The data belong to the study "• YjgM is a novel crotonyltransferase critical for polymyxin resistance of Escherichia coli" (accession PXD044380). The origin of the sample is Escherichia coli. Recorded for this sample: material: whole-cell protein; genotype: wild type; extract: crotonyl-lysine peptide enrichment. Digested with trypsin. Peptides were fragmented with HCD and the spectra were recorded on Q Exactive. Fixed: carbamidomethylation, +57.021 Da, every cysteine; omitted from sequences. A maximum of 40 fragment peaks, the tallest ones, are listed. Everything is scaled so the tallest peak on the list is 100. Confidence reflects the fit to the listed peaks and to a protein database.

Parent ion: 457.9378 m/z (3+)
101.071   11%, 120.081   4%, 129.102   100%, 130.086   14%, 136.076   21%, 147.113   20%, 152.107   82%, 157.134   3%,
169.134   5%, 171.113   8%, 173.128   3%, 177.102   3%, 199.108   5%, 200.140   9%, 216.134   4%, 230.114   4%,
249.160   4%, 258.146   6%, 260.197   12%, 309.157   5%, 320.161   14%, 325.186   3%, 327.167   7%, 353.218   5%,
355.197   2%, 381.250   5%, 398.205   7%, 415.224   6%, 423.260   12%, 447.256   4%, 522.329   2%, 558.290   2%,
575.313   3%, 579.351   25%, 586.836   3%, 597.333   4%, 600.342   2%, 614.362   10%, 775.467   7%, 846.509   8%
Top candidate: AKPTQAK(cr)GVYIK
Confidence: high
Mass error: -0.4 ppm
Cleavages seen: 8 of 11
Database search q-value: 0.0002
Protein: Large ribosomal subunit protein uL1 (rplA, P0A7L2)
Residues: 199-210
Observed mass: 1370.792 Da
Order not shown by the fragments: A1-K2, P3-Q5
Peak labels:
| m/z | ion |
|---|---|
| 101.07 | Q immonium |
| 129.10 | y1-H2O |
| 130.09 | y1-NH3 |
| 136.08 | Y immonium |
| 147.11 | y1 |
| 200.14 | b2 |
| 260.20 | y2 |
| 309.16 | internal PTQ-H2O |
| 320.16 | internal GVY |
| 325.19 | internal AK(cr)G |
| 327.17 | internal PTQ |
| 353.22 | internal K(cr)GV |
| 398.21 | internal PTQA |
| 423.26 | y3 |
| 522.33 | y4 |
| 579.35 | y5 |
| 586.84 | y10^2 |
| 597.33 | b6 |
| 775.47 | y6 |
| 846.51 | y7 |